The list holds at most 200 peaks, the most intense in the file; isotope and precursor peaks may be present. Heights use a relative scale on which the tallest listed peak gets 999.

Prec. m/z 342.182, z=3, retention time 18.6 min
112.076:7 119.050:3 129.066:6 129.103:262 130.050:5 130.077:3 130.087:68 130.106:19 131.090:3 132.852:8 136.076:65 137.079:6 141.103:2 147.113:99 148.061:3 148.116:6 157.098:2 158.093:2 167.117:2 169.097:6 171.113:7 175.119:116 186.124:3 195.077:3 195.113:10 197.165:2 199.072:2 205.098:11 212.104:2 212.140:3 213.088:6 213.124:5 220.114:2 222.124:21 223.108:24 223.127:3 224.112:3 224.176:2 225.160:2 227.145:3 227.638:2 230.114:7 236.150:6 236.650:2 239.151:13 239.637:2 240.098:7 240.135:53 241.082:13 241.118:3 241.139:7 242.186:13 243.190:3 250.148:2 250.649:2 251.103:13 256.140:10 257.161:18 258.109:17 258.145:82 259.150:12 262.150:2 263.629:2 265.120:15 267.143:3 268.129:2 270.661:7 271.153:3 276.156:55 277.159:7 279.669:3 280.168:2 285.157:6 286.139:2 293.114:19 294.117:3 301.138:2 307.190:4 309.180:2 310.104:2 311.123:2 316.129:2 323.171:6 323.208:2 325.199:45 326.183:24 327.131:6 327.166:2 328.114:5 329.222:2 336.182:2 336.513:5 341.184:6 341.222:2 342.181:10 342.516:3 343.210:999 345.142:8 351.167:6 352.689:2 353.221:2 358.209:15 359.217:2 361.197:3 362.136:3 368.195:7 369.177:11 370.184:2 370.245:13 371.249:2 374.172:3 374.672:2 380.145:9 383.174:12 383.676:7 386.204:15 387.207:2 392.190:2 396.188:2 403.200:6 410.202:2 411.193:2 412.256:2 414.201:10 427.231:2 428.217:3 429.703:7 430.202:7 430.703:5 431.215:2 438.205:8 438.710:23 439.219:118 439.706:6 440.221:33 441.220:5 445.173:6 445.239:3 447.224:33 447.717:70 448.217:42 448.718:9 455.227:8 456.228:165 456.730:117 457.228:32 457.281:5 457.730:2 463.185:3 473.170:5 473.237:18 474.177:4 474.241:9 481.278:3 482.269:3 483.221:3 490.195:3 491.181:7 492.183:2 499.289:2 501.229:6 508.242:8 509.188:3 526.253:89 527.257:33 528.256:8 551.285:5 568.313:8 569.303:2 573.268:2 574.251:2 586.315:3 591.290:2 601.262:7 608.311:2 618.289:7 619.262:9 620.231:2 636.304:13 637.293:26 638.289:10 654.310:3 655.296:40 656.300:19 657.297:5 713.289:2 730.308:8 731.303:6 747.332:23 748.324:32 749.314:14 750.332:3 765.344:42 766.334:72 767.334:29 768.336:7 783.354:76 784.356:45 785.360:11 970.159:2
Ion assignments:
* 129.10 = y(1)-H2O
* 130.09 = y(1)-NH3
* 131.09 = y(1)-NH3 13C
* 136.08 = immonium Y
* 137.08 = immonium Y 13C
* 147.11 = y(1)
* 148.12 = y(1) 13C
* 220.11 = y(3)²⁺
* 223.11 = SY-CO internal
* 224.11 = SY-CO internal 13C
* 224.18 = b(2)-H2O
* 225.16 = b(2)-NH3
* 230.11 = QE-CO internal
* 240.10 = QE-H2O internal
* 242.19 = b(2)
* 243.19 = b(2) 13C
* 250.15 = b(4)²⁺
* 251.10 = SY internal
* 257.16 = KQ internal
* 258.11 = QE internal
* 258.15 = y(2)-H2O
* 259.15 = y(2)-H2O 13C
* 263.63 = y(4)²⁺
* 265.12 = YE-CO internal
* 276.16 = y(2)
* 277.16 = y(2) 13C
* 293.11 = YE internal
* 294.12 = YE internal 13C
* 327.13 = QES-H2O internal
* 336.18 = prec-H2O³⁺
* 342.18 = prec³⁺
* 342.52 = prec³⁺ 13C
* 345.14 = QES internal
* 353.22 = b(3)-NH3
* 362.14 = ESY-H2O internal
* 368.20 = KQE-H2O internal
* 370.25 = b(3)
* 371.25 = b(3) 13C
* 380.15 = ESY internal
* 383.17 = y(6)-H2O²⁺
* 383.68 = y(6)-H2O²⁺ 13C
* 386.20 = KQE internal
* 387.21 = KQE internal 13C
* 439.22 = y(3)
* 440.22 = y(3) 13C
* 441.22 = y(3) 13C2
* 447.22 = y(7)-H2O²⁺
* 447.72 = y(7)-NH3²⁺
* 448.22 = y(7)-NH3²⁺ 13C
* 448.72 = y(7)-NH3²⁺ 13C2
* 456.23 = y(7)²⁺
* 456.73 = y(7)²⁺ 13C
* 457.23 = y(7)²⁺ 13C2
* 457.73 = y(7)²⁺ 13C3
* 473.24 = KQES internal
* 474.24 = KQES internal 13C
* 481.28 = b(4)-H2O
* 499.29 = b(4)
* 508.24 = y(4)-H2O
* 509.19 = ESYE internal
* 526.25 = y(4)
* 527.26 = y(4) 13C
* 528.26 = y(4) 13C2
* 568.31 = b(5)-H2O
* 586.32 = b(5)
* 655.30 = y(5)
* 656.30 = y(5) 13C
* 765.34 = y(6)-H2O
* 766.33 = y(6)-NH3
* 767.33 = y(6)-NH3 13C
* 768.34 = y(6)-NH3 13C2
* 783.35 = y(6)
* 784.36 = y(6) 13C
* 785.36 = y(6) 13C2
Best match: IKQESYEK (prob. 99%)
Chemical formula: C45H73N11O16
Calculated mass: 1023.5237 Da
Bond coverage: 7 of 7
Protein match: Calcium-activated chloride channel regulator 2 (CLCA2, Q9UQC9)
Measured neutral mass: 1023.524 Da
Residues whose order the peaks leave open: none

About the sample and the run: The specimen is from Homo sapiens. The digestion used trypsin. The method of fragmentation was HCD.